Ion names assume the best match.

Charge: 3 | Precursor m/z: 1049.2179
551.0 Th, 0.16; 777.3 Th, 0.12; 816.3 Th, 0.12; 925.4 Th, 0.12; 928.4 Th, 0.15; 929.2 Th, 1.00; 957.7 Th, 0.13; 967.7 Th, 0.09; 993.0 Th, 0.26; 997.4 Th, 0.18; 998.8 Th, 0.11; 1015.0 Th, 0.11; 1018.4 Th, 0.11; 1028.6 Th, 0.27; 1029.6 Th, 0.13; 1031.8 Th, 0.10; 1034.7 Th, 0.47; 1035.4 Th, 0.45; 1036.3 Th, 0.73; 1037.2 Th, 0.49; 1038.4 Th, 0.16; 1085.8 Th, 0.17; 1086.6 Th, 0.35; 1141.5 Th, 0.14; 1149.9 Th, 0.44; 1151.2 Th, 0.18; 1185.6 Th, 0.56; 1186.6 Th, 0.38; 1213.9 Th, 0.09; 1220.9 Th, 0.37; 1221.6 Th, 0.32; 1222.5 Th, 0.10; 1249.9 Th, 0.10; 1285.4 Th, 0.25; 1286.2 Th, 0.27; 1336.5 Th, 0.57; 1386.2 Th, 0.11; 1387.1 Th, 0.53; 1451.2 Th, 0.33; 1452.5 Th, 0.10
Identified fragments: y10 2+ at 551.0; y15 2+ at 816.3; y17 2+ at 928.4; y18 2+ at 993.0; y19 2+ at 1036.3; y20 2+ at 1085.8; y21 2+ at 1149.9; y22 2+ at 1185.6; y23 2+ at 1220.9; y24 2+ at 1285.4; y26 2+ at 1386.2; y27 2+ at 1451.2; y27 3+ at 967.7; b7 at 777.3
Possible peptides: {"[+57.0215]-TSETTEAAQVSKPQGPTFKPPVPPRPQGR": 0.15, "TSE[+57.0215]TTEAAQVSKPQGPTFKPPVPPRPQGR": 0.15}
Localization is not certain.
Measured neutral mass: 3144.632 Da

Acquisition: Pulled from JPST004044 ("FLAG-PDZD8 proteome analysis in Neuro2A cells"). Species sampled: Mus musculus. The sample: strain: Neuro2A; material: cells; extract: FLAG immunoprecipitate. The digestion used trypsin. Instrument = LTQ Orbitrap. Expect fragment mass errors of up to 0.5 m/z.